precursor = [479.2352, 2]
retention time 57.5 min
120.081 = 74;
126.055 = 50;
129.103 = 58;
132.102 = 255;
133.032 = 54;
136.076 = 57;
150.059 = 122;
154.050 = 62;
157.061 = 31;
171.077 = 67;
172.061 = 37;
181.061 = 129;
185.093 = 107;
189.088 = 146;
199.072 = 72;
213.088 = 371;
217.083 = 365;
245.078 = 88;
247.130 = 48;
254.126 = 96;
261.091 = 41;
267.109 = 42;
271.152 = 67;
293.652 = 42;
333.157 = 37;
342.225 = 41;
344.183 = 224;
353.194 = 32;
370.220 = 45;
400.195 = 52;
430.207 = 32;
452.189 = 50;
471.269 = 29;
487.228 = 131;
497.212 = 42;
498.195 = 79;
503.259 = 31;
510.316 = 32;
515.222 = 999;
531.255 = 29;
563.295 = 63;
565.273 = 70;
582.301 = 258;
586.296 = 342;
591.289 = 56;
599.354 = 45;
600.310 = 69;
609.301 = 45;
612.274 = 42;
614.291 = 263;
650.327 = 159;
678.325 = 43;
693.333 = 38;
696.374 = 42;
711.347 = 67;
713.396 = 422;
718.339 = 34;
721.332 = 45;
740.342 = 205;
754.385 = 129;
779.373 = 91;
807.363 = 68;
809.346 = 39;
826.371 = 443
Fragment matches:
y1 +L	132.102
y2 +D	247.130
y3 +P	344.183
y5 +RV	599.354
y6 +N	713.396
b2 +DE	245.078
b4 +NR	515.222
b5 +V	614.291
b6 +P	711.347
b7 +D	826.371
y6-NH3	696.374
b4-H2O	497.212
b4-NH3	498.195
b6-H2O	693.333
b7-NH3	809.346
a2	217.083
a4	487.228
a5	586.296
int PD-CO	185.093
int PD	213.088
int NR	271.152
int NRV	370.220
int ENR	400.195
Proposed peptide: DENRVPDL (99%)
Mods: none
Chemical formula: C39H64N12O16
Calculated monoisotopic mass: 956.4563 Da
Error: -0.5 ppm
Backbone bonds with an ion: 6 of 7
Source protein: Cullin-4A (CUL4A, Q13619)
Protein's organism: Homo sapiens
Observed mass: 956.456 Da

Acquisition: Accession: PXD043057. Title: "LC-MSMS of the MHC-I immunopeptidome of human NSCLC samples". Organism: Homo sapiens. The sample: material: lung tumor tissue; clinical group: non-small cell lung carcinoma; extract: MHC class I immunoprecipitation (W6/32), eluted peptides. Prep note: protease digestion skipped. Instrument: orbitrap.